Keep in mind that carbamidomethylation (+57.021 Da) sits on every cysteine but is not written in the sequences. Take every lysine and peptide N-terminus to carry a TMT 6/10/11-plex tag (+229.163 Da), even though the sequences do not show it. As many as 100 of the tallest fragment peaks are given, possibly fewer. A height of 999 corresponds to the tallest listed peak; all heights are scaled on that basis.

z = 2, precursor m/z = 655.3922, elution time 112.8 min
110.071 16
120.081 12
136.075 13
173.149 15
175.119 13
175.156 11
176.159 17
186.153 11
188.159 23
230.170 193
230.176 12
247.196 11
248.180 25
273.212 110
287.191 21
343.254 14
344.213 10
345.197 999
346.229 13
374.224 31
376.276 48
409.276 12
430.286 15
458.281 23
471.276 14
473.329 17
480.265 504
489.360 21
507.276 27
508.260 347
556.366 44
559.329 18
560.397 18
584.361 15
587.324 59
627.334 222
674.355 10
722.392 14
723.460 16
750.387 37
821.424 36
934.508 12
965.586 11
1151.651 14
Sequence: DLEYALK [very high, 99%]
Mods: only the fixed ones; Monoisotopic mass: 1308.7695 Da; Precursor error: +0.3 ppm; Explained intensity: 49%; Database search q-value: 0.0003; Residues whose order the peaks leave open: none
Peak identities:
  345.197 b(1)
  230.170 intact tag
  587.324 b(3)
  376.276 y(1)
  750.387 b(4)
  821.424 b(5)
  458.281 b(2)
  489.360 y(2)
  560.397 y(3)
  559.329 a(3)
  723.460 y(4)
  430.286 a(2)
  722.392 a(4)
  136.075 immonium Y
  934.508 b(6)
  965.586 y(6)

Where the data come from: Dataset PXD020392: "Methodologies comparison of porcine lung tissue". The sample was prepared from Sus scrofa domesticus. The sample: material: lung tissue; tmt mix: control and hydrogen sulfide inhalation lung samples; fraction: fraction 4. Digestion was done with trypsin. Acquisition: HCD on Orbitrap Fusion Lumos.